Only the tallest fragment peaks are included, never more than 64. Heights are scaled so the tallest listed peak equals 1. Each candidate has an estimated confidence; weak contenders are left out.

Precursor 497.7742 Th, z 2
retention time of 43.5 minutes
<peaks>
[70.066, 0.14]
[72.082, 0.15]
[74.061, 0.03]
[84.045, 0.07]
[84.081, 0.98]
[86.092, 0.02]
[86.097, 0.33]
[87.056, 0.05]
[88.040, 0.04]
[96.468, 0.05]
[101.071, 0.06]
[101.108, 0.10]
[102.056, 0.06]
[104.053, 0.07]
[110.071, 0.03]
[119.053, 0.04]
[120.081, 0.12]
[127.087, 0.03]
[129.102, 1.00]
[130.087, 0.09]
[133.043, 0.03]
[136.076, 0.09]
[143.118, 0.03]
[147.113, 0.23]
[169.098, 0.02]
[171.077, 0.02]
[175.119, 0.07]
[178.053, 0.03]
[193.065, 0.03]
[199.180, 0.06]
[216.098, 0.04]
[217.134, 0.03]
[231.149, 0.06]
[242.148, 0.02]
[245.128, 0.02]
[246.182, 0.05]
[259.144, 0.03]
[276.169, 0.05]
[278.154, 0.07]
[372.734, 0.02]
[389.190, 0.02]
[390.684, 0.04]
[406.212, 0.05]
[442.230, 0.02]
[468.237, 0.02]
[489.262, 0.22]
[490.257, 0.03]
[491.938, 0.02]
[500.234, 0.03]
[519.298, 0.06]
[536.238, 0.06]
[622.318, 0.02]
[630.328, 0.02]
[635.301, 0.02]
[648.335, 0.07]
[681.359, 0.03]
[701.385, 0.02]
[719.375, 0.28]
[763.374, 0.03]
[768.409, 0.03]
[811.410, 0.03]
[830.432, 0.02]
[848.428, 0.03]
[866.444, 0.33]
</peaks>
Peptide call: KFAELQMK
ID confidence: very high
Formula: C45H75N11O12S; Explained intensity: 73%; Measured neutral mass: 993.534 Da; Residues the ladder does not order: none
Assignments:
129.102 y1-H2O
84.081 immonium K-NH3
86.097 immonium L/I
866.444 y7
719.375 y6
147.113 y1
489.262 parent-NH3++
120.081 immonium F
101.108 a1
130.087 y1-NH3
278.154 y2
104.053 immonium M
84.045 immonium E-H2O
648.335 y5
102.056 immonium E
101.071 immonium Q
519.298 y4
406.212 y3
276.169 b2
259.144 b2-NH3
848.428 b7
830.432 b7-H2O
389.190 y3-NH3
630.328 y5-H2O
442.230 int. AELQ

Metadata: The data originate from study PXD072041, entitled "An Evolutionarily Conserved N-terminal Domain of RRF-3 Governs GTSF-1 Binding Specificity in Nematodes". The study's record names Caenorhabditis briggsae and Pristionchus pacificus. The sample: material: whole animals (gravid adults); genotype: wild type; treatment: IgG control (rabbit IgG); time: adult; extract: immunoprecipitation. Peptides were produced with trypsin as the protease. Recorded with HCD fragmentation (instrument: Q Exactive Plus).